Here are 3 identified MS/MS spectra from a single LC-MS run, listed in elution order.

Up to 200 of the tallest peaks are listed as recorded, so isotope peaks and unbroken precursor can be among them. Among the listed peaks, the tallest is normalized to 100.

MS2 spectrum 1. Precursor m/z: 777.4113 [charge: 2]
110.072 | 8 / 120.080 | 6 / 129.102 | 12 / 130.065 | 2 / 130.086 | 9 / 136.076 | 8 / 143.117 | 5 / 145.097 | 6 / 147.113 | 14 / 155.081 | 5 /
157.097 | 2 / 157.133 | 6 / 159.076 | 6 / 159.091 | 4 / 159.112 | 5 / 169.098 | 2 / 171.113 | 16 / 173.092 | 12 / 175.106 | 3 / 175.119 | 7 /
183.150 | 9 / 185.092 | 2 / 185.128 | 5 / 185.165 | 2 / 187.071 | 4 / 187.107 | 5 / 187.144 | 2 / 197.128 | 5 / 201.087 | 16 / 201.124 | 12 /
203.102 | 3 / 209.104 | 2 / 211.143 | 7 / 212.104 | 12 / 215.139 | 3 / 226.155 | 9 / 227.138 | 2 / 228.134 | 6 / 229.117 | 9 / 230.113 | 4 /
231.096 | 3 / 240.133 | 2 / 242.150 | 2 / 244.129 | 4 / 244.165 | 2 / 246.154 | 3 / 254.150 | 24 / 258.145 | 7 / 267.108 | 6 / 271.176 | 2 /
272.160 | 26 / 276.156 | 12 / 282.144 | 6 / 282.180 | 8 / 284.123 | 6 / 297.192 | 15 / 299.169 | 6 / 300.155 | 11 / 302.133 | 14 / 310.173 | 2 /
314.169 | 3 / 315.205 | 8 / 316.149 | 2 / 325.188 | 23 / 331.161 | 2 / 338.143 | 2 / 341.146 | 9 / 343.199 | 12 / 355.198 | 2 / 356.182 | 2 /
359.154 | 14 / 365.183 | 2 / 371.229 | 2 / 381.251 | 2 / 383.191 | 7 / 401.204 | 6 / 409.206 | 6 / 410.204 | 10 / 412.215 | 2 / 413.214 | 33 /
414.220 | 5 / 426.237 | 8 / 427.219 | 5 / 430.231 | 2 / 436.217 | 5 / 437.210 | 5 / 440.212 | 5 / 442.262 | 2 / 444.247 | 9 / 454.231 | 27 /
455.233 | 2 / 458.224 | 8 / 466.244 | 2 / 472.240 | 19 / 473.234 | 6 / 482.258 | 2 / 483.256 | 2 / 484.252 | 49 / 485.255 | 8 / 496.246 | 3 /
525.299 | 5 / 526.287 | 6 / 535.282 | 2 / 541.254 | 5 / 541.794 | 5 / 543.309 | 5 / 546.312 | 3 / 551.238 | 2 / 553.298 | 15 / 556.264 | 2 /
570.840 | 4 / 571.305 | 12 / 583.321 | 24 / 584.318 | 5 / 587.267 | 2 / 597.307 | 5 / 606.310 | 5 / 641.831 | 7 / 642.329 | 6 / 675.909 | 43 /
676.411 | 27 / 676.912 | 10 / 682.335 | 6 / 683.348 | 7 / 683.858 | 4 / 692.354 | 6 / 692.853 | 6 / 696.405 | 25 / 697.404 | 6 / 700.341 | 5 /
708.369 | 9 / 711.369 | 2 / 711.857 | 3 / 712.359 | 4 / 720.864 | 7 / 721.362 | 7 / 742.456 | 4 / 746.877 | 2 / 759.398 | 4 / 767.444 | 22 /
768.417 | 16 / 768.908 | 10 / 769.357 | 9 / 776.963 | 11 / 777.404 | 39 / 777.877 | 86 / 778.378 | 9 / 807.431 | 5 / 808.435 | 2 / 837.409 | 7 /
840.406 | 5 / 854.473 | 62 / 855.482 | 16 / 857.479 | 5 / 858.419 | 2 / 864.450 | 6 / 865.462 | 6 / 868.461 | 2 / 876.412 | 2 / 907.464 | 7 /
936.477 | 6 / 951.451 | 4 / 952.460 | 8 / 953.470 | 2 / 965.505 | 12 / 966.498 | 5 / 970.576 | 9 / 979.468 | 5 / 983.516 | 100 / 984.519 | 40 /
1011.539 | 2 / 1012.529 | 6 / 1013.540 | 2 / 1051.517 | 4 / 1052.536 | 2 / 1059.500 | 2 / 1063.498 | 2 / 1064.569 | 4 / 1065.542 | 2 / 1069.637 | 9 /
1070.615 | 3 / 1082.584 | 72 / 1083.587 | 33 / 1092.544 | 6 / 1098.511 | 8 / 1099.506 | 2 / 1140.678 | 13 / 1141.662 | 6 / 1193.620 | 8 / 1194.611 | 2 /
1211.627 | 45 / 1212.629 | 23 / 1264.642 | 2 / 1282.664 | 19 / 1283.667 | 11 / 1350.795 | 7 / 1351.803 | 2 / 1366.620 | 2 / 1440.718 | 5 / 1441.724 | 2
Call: LGTAEVESALVAHEK - 99%
Calculated monoisotopic mass: 1552.8097 Da
Mass error: -1.1 ppm
From protein: Acetyl-coenzyme A synthetase (acs, A0ABX6EJQ9)
Residues: 523-537
Fragment annotation:
ion	m/z
immonium H	110.07
y1-H2O	129.10
y1-NH3	130.09
a2	143.12
internal TA-CO	145.10
y1	147.11
internal TA-H2O	155.08
internal AL-CO	157.13
internal GT	159.08
b2	171.11
internal TA	173.09
internal AL	185.13
internal AE	201.09
internal EV-CO	201.12
internal AH	209.10
internal GTA-H2O	212.10
internal EV	229.12
internal GTA	230.11
a3	244.17
b3-H2O	254.15
y2-H2O	258.15
internal HE	267.11
b3	272.16
y2	276.16
internal AEV-H2O	282.14
internal TAE-H2O	284.12
internal AEV	300.16
internal TAE	302.13
a4	315.21
internal VES	316.15
b4-H2O	325.19
internal AHE	338.14
b4	343.20
internal GTAE	359.15
internal SALV	371.23
internal TAEV	401.20
y3	413.21
y3+i	414.22
a5	444.25
b5-H2O	454.23
b5-H2O+i	455.23
y4-H2O	466.24
b5	472.24
y4	484.25
y4+i	485.26
y10²⁺	541.79
b6-H2O	553.30
b6	571.31
y5	583.32
y11-H2O²⁺	597.31
y12²⁺	641.83
y12²⁺+i	642.33
b7-H2O	682.34
y13-H2O²⁺	683.35
y13²⁺	692.35
y13²⁺+i	692.85
y6	696.41
y6+i	697.40
y14-NH3²⁺	712.36
y14²⁺	720.86
y14²⁺+i	721.36
y7	767.44
b9-H2O	840.41
y8	854.47
y8+i	855.48
b9	858.42
y9-H2O	965.51
y9	983.52
y9+i	984.52
y10-H2O	1064.57
y10	1082.58
y10+i	1083.59
y11-H2O	1193.62
y11	1211.63
y11+i	1212.63
y12-H2O	1264.64
y12	1282.66
y12+i	1283.67

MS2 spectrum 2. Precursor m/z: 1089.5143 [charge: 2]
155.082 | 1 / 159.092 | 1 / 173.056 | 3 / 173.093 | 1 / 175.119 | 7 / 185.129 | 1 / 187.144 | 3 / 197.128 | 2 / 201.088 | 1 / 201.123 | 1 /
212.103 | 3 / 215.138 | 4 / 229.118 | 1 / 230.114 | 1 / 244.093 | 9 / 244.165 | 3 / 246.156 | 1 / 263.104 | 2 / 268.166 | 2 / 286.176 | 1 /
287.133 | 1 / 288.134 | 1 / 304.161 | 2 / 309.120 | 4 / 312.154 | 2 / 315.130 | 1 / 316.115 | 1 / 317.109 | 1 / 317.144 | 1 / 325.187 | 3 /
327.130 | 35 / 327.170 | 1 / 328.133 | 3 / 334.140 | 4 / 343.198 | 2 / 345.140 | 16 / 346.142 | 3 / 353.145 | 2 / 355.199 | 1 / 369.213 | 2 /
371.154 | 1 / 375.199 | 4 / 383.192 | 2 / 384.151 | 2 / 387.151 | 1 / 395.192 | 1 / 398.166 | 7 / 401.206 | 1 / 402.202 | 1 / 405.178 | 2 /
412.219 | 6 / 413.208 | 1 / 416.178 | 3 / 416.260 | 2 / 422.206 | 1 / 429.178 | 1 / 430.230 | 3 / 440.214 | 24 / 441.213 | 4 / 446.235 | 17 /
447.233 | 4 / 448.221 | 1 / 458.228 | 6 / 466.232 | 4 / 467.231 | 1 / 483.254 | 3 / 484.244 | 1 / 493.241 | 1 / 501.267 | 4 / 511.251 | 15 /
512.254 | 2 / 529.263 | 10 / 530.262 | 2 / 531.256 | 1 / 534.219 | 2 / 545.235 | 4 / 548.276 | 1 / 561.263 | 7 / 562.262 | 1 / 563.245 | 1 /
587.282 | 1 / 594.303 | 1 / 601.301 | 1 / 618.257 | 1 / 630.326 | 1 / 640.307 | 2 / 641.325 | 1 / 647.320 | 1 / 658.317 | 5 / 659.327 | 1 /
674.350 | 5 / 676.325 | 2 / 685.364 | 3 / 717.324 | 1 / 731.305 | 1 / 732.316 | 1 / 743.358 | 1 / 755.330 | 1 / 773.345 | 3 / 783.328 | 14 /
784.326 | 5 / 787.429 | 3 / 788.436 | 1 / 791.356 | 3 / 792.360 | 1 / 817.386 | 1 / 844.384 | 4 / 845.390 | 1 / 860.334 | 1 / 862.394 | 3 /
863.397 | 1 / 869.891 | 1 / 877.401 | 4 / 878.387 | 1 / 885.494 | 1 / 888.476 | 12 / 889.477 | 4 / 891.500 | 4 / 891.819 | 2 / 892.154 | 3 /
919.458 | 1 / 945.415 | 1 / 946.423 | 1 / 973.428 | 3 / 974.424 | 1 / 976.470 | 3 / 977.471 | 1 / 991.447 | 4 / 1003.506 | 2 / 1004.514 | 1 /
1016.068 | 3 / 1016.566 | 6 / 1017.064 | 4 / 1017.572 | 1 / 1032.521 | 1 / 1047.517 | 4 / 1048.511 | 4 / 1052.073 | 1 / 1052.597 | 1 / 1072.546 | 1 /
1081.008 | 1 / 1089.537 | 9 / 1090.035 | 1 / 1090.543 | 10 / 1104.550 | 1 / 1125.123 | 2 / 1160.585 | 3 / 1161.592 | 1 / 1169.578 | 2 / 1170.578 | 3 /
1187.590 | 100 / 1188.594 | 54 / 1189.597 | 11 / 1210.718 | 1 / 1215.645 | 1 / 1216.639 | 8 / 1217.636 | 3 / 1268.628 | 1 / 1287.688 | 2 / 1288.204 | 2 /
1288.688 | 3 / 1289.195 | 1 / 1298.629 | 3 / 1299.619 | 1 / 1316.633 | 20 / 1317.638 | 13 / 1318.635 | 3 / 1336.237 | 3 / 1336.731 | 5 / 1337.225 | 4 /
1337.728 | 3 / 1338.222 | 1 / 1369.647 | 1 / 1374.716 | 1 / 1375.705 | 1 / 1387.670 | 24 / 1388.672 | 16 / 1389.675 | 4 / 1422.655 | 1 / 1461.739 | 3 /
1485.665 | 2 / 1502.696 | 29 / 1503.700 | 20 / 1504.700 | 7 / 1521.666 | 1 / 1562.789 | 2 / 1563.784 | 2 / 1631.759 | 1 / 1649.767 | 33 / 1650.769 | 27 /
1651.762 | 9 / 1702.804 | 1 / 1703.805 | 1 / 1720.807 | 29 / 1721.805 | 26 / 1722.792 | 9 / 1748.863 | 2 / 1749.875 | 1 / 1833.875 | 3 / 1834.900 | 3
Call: DGATIAFDAEPSDTLLDAAER - 99%
Calculated monoisotopic mass: 2177.0124 Da
Mass error: +0.7 ppm
Fragment annotation:
ion	m/z
internal AT-H2O	155.08
b2	173.06
internal AT	173.09
y1	175.12
internal IA	185.13
internal TI-CO	187.14
internal TI-H2O	197.13
internal AE	201.09
internal LD-CO	201.12
internal GAT-H2O	212.10
internal TI	215.14
internal LD	229.12
internal GAT	230.11
b3	244.09
internal FD	263.10
internal ATI-H2O	268.17
internal ATI	286.18
y2-NH3	287.13
y2	304.16
internal DAE	316.12
a4	317.14
b4-H2O	327.13
b4-H2O+i	328.13
internal AFD	334.14
internal GATI	343.20
b4	345.14
b4+i	346.14
y3	375.20
internal DAAE	387.15
internal AFDA	405.18
a5	430.23
b5-H2O	440.21
b5-H2O+i	441.21
y4	446.24
b5	458.23
a6	501.27
b6-H2O	511.25
b6-H2O+i	512.25
b6	529.26
b6+i	530.26
y5	561.26
y5+i	562.26
y11²⁺	594.30
b7-H2O	658.32
b7-H2O+i	659.33
y6	674.35
b7	676.33
b8-H2O	773.35
y7	787.43
y7+i	788.44
b8	791.36
b8+i	792.36
b9-H2O	844.38
b9-H2O+i	845.39
b9	862.39
b9+i	863.40
y8	888.48
y8+i	889.48
b10-H2O	973.43
b10-H2O+i	974.42
y9	1003.51
y9+i	1004.51
precursor-NH3²⁺	1081.01
y11-H2O	1169.58
y11-H2O+i	1170.58
y11	1187.59
y11+i	1188.59
y11+2i	1189.60
y12-H2O	1298.63
y12	1316.63
y12+i	1317.64
y12+2i	1318.64
y13	1387.67
y13+i	1388.67
y13+2i	1389.68
y14-NH3	1485.67
y14	1502.70
y14+i	1503.70
y14+2i	1504.70
y15-H2O	1631.76
y15	1649.77
y15+i	1650.77
y15+2i	1651.76
y16-H2O	1702.80
y16-H2O+i	1703.81
y16	1720.81
y16+i	1721.81
y17	1833.88

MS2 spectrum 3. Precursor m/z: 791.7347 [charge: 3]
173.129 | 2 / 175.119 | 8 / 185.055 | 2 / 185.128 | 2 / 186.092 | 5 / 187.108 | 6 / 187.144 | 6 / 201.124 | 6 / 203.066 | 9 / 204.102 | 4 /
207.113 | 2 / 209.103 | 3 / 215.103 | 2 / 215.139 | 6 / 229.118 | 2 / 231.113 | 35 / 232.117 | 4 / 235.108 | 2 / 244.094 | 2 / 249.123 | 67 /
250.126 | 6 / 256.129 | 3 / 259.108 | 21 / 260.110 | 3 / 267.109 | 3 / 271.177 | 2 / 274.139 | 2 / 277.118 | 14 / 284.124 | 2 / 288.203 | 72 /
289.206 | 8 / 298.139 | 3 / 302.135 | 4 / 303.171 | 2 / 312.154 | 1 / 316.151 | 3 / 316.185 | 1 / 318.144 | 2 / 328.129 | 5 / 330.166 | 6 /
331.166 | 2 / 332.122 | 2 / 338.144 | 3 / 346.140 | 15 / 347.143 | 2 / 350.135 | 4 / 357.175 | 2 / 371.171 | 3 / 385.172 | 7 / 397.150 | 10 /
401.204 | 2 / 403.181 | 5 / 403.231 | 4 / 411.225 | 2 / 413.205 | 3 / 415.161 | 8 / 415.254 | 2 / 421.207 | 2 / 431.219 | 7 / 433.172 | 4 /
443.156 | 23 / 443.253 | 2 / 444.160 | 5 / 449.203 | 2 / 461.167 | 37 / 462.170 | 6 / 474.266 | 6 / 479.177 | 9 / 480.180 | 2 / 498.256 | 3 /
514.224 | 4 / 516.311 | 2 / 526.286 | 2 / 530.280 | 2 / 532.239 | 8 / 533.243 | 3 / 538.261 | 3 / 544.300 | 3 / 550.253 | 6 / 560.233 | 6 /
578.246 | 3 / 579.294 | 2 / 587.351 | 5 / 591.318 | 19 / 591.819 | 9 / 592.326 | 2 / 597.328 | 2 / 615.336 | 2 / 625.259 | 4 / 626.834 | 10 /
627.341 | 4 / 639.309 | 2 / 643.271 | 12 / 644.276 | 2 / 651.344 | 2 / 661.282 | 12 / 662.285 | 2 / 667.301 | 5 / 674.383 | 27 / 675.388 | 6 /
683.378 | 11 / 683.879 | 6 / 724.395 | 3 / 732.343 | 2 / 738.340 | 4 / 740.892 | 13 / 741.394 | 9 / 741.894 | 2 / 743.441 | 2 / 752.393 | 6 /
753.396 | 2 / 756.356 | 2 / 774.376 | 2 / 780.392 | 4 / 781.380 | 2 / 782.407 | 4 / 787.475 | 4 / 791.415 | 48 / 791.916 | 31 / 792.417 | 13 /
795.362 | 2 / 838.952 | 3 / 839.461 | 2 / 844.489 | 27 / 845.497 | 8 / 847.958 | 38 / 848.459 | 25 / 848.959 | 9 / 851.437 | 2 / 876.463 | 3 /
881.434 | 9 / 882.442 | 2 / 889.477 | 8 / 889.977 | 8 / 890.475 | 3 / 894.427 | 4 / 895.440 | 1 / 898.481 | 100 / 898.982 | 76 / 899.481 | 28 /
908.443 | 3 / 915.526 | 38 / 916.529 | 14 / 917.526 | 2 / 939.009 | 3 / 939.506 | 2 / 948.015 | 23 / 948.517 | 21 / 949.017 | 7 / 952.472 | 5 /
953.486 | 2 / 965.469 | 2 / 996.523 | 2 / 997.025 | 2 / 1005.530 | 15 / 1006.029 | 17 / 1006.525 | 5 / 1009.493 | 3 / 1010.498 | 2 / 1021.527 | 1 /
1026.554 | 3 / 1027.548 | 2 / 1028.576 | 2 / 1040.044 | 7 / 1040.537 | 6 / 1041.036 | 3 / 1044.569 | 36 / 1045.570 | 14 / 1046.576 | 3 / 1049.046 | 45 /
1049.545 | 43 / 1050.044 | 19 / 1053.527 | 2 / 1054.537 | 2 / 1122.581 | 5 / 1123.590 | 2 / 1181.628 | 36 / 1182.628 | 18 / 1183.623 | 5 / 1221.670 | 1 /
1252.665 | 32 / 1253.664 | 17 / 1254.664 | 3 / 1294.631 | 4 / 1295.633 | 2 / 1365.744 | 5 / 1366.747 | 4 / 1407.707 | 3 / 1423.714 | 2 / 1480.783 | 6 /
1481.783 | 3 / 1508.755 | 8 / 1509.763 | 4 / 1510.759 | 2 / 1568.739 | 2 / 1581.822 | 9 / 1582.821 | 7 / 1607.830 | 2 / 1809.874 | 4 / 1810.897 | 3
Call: EFSDVTLTDIAHEAGISLADLR - 99%
Calculated monoisotopic mass: 2372.1860 Da
Mass error: -1.6 ppm
Fragment annotation:
ion	m/z
internal VT-CO	173.13
y1	175.12
internal SD-H2O	185.06
internal IA	185.13
internal DV-CO	187.11
internal TL-CO	187.14
internal VT	201.12
internal SD	203.07
internal FS-CO	207.11
internal AH	209.10
internal DV	215.10
internal TL	215.14
internal DI	229.12
internal FS	235.11
a2	249.12
a2+i	250.13
b2-H2O	259.11
b2-H2O+i	260.11
internal HE	267.11
y2-NH3	271.18
b2	277.12
internal SDV-H2O	284.12
y2	288.20
y2+i	289.21
internal DVT-H2O	298.14
internal SDV	302.14
internal LTD-H2O	312.15
internal DVT	316.15
internal TLT	316.19
internal LTD	330.17
internal LTD+i	331.17
internal FSD-H2O	332.12
internal AHE	338.14
b3-H2O	346.14
b3-H2O+i	347.14
internal FSD	350.14
internal TDIA	401.20
internal SDVT	403.18
y3	403.23
internal VTLT	415.25
internal LTDI	443.25
internal FSDV	449.20
b4-H2O	461.17
b4-H2O+i	462.17
y4	474.27
b4	479.18
b4+i	480.18
a5	550.25
b5-H2O	560.23
b5	578.25
y5	587.35
y11²⁺	591.32
y11²⁺+i	591.82
y11²⁺+2i	592.33
y12²⁺	626.83
y12²⁺+i	627.34
b6-H2O	661.28
b6-H2O+i	662.29
y6	674.38
y6+i	675.39
y13²⁺	683.38
y13²⁺+i	683.88
y14²⁺	740.89
y14²⁺+i	741.39
y14²⁺+2i	741.89
b14-H2O²⁺	756.36
y15-H2O²⁺	782.41
y7	787.48
y16-H2O²⁺	838.95
y16-H2O²⁺+i	839.46
y8	844.49
y8+i	845.50
y16²⁺	847.96
y16²⁺+i	848.46
y16²⁺+2i	848.96
y17-H2O²⁺	889.48
y17-H2O²⁺+i	889.98
y17-H2O²⁺+2i	890.48
y17²⁺	898.48
y17²⁺+i	898.98
y17²⁺+2i	899.48
y9	915.53
y9+i	916.53
y9+2i	917.53
y18-H2O²⁺	939.01
y18-H2O²⁺+i	939.51
y18²⁺	948.02
y18²⁺+i	948.52
y18²⁺+2i	949.02
y19-H2O²⁺	996.52
y19-H2O²⁺+i	997.03
y19²⁺	1005.53
y19²⁺+i	1006.03
y19²⁺+2i	1006.53
y10-H2O	1026.55
y20-H2O²⁺	1040.04
y20-H2O²⁺+i	1040.54
y20-H2O²⁺+2i	1041.04
y10	1044.57
y10+i	1045.57
y10+2i	1046.58
y20²⁺	1049.05
y20²⁺+i	1049.55
y20²⁺+2i	1050.04
y21²⁺	1122.58
y11	1181.63
y11+i	1182.63
y11+2i	1183.62
y12	1252.67
y12+i	1253.66
y12+2i	1254.66
y13	1365.74
y13+i	1366.75
y14	1480.78
y14+i	1481.78
y15	1581.82
y15+i	1582.82

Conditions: Sample source (organism): Methylocystis hydrogenophila. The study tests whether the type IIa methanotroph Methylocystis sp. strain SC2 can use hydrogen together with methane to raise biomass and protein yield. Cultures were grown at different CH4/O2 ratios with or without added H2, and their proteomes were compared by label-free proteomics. Sample conditions: strain: SC2; material: cells. Digestion: trypsin. Instrument of acquisition: Q Exactive.